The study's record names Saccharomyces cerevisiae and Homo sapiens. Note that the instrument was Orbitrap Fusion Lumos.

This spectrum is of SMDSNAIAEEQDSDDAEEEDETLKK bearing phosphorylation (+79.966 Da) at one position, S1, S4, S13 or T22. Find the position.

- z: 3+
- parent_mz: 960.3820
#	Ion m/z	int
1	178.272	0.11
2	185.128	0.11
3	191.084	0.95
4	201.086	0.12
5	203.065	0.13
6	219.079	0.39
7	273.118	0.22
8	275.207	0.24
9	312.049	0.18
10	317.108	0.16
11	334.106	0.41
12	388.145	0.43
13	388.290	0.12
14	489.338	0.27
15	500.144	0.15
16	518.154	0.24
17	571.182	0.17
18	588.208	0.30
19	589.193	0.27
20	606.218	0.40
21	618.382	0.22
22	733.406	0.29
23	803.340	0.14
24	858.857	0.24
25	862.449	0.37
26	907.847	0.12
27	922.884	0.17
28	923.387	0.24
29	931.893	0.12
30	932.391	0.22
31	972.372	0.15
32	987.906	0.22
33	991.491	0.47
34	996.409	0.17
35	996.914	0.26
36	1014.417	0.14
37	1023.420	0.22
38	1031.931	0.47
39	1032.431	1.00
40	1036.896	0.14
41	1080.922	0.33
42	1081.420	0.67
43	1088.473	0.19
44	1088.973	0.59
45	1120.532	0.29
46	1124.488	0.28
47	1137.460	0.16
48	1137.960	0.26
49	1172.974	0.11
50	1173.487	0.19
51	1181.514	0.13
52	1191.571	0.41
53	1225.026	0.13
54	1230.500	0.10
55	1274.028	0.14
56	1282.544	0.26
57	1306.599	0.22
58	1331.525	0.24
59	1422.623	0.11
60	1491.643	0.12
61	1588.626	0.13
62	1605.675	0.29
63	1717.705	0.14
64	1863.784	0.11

The modification sits at S13, so the peptide is SMDSNAIAEEQDS[+79.9663]DDAEEEDETLKK. Putting the modification on S13 matches b6 at 606.218, y18²⁺ at 1080.922 and y19²⁺ at 1137.460; putting it on S4 does not. The observation of y7 at 862.449, y8 at 991.491 and y10 at 1191.571 is consistent with S13 and inconsistent with T22. S13, not S1, is consistent with b2 at 219.079, b3 at 334.106 and b6 at 606.218.

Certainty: confident, 99%
Identified fragments: 185.128 (AI internal) | 191.084 (a2) | 201.086 (AE internal) | 203.065 (DS internal) | 219.079 (b2) | 273.118 (SNA internal) | 275.207 (y2) | 317.108 (DSN internal) | 334.106 (b3) | 388.145 (DSNA internal) | 388.290 (y3) | 489.338 (y4) | 518.154 (b5-NH3) | 588.208 (b6-H2O) | 589.193 (b6-NH3) | 606.218 (b6) | 618.382 (y5) | 733.406 (y6) | 803.340 (y14-H3PO4²⁺) | 862.449 (y7) | 907.847 (y15-NH3²⁺) | 931.893 (y16-H3PO4²⁺) | 932.391 (y16-H3PO4²⁺ M+1) | 972.372 (y16-NH3²⁺) | 991.491 (y8) | 996.409 (y17-H3PO4²⁺) | 996.914 (y17-H3PO4²⁺ M+1) | 1031.931 (y18-H3PO4²⁺) | 1032.431 (y18-H3PO4²⁺ M+1) | 1080.922 (y18²⁺) | 1081.420 (y18²⁺ M+1) | 1088.473 (y19-H3PO4²⁺) | 1120.532 (y9) | 1137.460 (y19²⁺) | 1137.960 (y19²⁺ M+1) | 1172.974 (y20²⁺) | 1173.487 (y20²⁺ M+1) | 1191.571 (y10) | 1306.599 (y11) | 1588.626 (y13) | 1605.675 (y14-H3PO4)